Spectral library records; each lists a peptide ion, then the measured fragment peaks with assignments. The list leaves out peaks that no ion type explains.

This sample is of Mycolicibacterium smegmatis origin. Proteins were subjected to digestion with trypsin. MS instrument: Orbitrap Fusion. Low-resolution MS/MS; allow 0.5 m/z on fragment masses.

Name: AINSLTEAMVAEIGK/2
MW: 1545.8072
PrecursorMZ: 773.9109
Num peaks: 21
129.2 27 y_1-H2O+
157.0 100 a_2+
185.1 58 b_2+
187.1 24 y_2-NH3+
204.2 34 y_2+
299.2 18 b_3+
317.2 43 y_3+
368.2 67 b_4-H2O+
386.2 27 b_4+
446.3 27 y_4+
481.3 12 b_5-H2O+
499.3 11 b_5+
517.3 35 y_5+
616.3 27 y_6+
747.4 22 y_7+
818.4 40 y_8+
947.5 19 y_9+
1048.6 85 y_10+
1049.5 20 y_10+ iso1
1161.6 12 y_11+
1248.7 12 y_12+
Posterior probability: 99%

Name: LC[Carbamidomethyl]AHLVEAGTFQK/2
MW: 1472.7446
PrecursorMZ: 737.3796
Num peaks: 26
120.3 25 immonium F
129.1 100 y_1-H2O+
147.1 49 y_1+
257.2 71 y_2-H2O+
274.1 37 b_2+
345.1 35 b_3+
405.3 24 y_3-NH3+
482.3 79 b_4+
565.6 60 y_10++
595.3 61 b_5+
651.4 69 y_6+
680.9 31 y_12++
694.4 70 b_6+
728.6 50 p-H2O++
762.4 25 y_7-H2O+
780.5 63 y_7+
823.6 28 b_7+
879.5 71 y_8+
894.5 35 b_8+
951.4 60 b_9+
992.6 94 y_9+
1024.7 24 a_10+
1034.5 27 b_10-H2O+
1052.6 33 b_10+
1181.6 40 b_11-H2O+
1199.7 25 b_11+
Posterior probability: 99%